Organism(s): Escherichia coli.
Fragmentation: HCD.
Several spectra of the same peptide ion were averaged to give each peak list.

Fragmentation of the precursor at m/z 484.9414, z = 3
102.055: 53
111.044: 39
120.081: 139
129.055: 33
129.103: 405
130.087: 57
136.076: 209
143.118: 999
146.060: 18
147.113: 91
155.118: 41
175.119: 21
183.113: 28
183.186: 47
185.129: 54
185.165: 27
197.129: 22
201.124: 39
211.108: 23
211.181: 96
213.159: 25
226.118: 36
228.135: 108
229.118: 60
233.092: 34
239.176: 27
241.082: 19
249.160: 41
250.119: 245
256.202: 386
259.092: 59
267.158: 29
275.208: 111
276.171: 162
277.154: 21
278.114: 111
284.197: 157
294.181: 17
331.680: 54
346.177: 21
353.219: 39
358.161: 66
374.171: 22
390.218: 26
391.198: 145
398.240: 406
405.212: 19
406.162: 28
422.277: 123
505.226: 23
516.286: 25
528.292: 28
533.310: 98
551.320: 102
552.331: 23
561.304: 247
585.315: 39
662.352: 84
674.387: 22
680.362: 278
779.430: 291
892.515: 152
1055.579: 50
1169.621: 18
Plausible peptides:
- (+57.02)-LINYLVEEFKK	99%
Calculated monoisotopic mass: 1451.8024 Da
Taxon: Escherichia coli
Residues the ladder does not order: L1-I2
Fragment assignments:
102.055: 53 "Imm-E"
111.044: 39 "?"
120.081: 139 "Imm-F"
129.055: 33 "?"
129.103: 405 "y1-H2O+"
130.087: 57 "y1-NH3+"
136.076: 209 "Imm-Y"
143.118: 999 "a1+"
146.060: 18 "?"
147.113: 91 "y1+"
155.118: 41 "?"
175.119: 21 "?"
183.113: 28 "?"
183.186: 47 "?"
185.129: 54 "?"
185.165: 27 "int(LV-CO)"
197.129: 22 "?"
201.124: 39 "int(VE-CO)"
211.108: 23 "int(VE-H2O)"
211.181: 96 "?"
213.159: 25 "int(LV)"
226.118: 36 "?"
228.135: 108 "int(IN)"
229.118: 60 "int(VE)"
233.092: 34 "?"
239.176: 27 "?"
241.082: 19 "int(EE-H2O)"
249.160: 41 "int(YL-CO)"
250.119: 245 "int(NY-CO)"
256.202: 386 "a2+"
259.092: 59 "int(EE)"
267.158: 29 "y4-H2O++"
275.208: 111 "y2+"
276.171: 162 "int(FK)"
277.154: 21 "int(YL)"
278.114: 111 "int(NY)"
284.197: 157 "b2+"
294.181: 17 "?"
331.680: 54 "y5-H2O++"
346.177: 21 "?"
353.219: 39 "?"
358.161: 66 "int(VEE)"
374.171: 22 "?"
390.218: 26 "y6++"
391.198: 145 "int(INY)"
398.240: 406 "b3+"
405.212: 19 "int(EFK)"
406.162: 28 "int(EEF)"
422.277: 123 "y3+"
505.226: 23 "int(VEEF)"
516.286: 25 "?"
528.292: 28 "y8++"
533.310: 98 "y4-H2O+"
551.320: 102 "y4+"
552.331: 23 "y4+ M+1"
561.304: 247 "b4+"
585.315: 39 "y9++"
662.352: 84 "y5-H2O+"
674.387: 22 "b5+"
680.362: 278 "y5+"
779.430: 291 "y6+"
892.515: 152 "y7+"
1055.579: 50 "y8+"
1169.621: 18 "y9+"